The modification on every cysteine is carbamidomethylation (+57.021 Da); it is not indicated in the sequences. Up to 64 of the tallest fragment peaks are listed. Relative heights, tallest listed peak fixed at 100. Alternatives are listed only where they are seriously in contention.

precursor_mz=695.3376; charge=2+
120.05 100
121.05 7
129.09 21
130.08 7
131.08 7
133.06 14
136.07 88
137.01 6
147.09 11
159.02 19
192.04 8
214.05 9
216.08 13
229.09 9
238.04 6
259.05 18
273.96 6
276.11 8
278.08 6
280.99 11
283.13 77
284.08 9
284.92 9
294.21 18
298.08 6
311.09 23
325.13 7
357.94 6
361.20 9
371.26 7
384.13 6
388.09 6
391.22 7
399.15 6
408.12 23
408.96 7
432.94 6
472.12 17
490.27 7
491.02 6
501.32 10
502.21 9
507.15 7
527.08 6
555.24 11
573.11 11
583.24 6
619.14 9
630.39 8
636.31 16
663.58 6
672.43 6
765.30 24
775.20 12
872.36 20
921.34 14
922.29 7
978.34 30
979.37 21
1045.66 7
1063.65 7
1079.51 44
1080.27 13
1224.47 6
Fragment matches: {"147.09": "y1", "294.21": "y2", "408.12": "y3", "507.15": "y4", "636.31": "y5", "765.30": "y6", "921.34": "y8", "978.34": "y9", "1079.51": "y10", "311.09": "b2", "129.09": "y1-H2O", "276.11": "y2-H2O", "391.22": "y3-NH3", "1224.47": "y11-H2O", "283.13": "a2", "384.13": "a3", "136.07": "imm. Y", "408.96": "y3 isotope", "922.29": "y8 isotope", "979.37": "y9 isotope"}
Peptide matches:
1. FYTGGVEEVNFK (confidence 99%)
Modified residues: none; Elemental formula: C65H92N14O20; Calculated mass: 1388.6612 Da; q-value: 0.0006; Order not fixed by the main ion series: F1-Y2, G5-V6

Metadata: The peptides result from digestion with trypsin. The fragmentation method was HCD. Fragment m/z values are accurate only to about 0.5.